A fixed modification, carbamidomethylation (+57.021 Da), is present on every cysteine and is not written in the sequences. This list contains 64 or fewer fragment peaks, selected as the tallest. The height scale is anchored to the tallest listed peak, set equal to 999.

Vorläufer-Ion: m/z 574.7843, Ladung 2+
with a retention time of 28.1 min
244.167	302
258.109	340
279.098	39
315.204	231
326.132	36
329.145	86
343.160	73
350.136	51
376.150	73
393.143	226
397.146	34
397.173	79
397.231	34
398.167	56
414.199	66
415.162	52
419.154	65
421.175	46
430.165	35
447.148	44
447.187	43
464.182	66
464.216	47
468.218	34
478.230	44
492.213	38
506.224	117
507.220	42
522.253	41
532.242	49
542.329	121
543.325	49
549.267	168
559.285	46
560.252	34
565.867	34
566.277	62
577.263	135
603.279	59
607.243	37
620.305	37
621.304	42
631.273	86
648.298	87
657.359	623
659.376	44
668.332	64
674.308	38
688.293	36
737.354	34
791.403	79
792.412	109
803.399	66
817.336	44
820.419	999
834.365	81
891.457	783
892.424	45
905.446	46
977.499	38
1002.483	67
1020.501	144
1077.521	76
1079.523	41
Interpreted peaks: {"244.167": "y2", "258.109": "b3", "279.098": "int YD", "315.204": "y3", "329.145": "b4", "343.160": "int DNL", "350.136": "int AYD", "393.143": "int YDN", "414.199": "int DNLA", "421.175": "int GEAY", "464.182": "int AYDN", "464.216": "a5", "492.213": "b5", "506.224": "int YDNL", "542.329": "y5", "566.277": "precursor-NH3²⁺", "607.243": "b6", "657.359": "y6", "803.399": "y7-NH3", "817.336": "b8-NH3", "820.419": "y7", "834.365": "b8", "891.457": "y8", "1002.483": "y9-H2O", "1020.501": "y9", "1077.521": "y10"}
Call: AGEAYDNLAPK (high)
Modifications: none
Theoretical neutral mass: 1147.5510 Da
Explained intensity: 70%
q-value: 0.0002
Stretches of unproven order: N7-L8, P10-K11

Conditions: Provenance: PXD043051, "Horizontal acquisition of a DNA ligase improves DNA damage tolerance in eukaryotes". The sample analysed here came from Adineta vaga. Sample conditions: material: whole animal soluble protein extract. The digestion used trypsin. Spectrometer: timsTOF Pro.